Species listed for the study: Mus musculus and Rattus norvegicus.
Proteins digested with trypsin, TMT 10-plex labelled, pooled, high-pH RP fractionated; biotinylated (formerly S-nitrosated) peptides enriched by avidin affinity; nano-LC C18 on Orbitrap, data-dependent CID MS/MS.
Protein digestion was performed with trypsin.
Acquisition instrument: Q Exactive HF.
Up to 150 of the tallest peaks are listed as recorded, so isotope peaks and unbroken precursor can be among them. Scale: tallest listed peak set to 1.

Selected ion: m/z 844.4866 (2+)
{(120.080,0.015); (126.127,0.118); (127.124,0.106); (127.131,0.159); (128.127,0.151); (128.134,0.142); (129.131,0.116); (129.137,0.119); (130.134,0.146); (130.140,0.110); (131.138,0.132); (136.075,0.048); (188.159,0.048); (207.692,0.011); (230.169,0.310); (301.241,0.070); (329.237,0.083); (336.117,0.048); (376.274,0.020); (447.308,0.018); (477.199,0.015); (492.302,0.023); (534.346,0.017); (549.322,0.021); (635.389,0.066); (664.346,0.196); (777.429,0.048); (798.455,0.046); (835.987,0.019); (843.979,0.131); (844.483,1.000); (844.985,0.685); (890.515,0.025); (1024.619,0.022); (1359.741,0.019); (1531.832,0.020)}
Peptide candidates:
1. [+229.1629]-VYGDIIYTSAK[+229.1629] (very strong, 99%)
Modifications: a TMT 6/10/11-plex tag on the N-terminus and a TMT 6/10/11-plex tag on K11
Formula: C73[13C]8H128N14[15N]2O22
Monoisotopic mass: 1686.9598 Da
Precursor error: -0.7 ppm
Share of listed intensity explained: 94%
Backbone bonds with an ion: 10 of 10
Taxon: Rattus norvegicus
Marked peaks:
ion	m/z
tag reporter	126.127
tag reporter	127.124
tag reporter	127.131
tag reporter	128.127
tag reporter	128.134
tag reporter	129.131
tag reporter	129.137
tag reporter	130.134
tag reporter	130.140
tag reporter	131.138
imm(Y)	136.075
intact tag	230.169
a1	301.241
b1	329.237
int YGD	336.117
y1	376.274
y2	447.308
b2	492.302
y3	534.346
b3	549.322
y4	635.389
b4	664.346
b5	777.429
y5	798.455
precursor^2	844.483
precursor^2 iso1	844.985
b6	890.515
y7	1024.619
y10	1359.741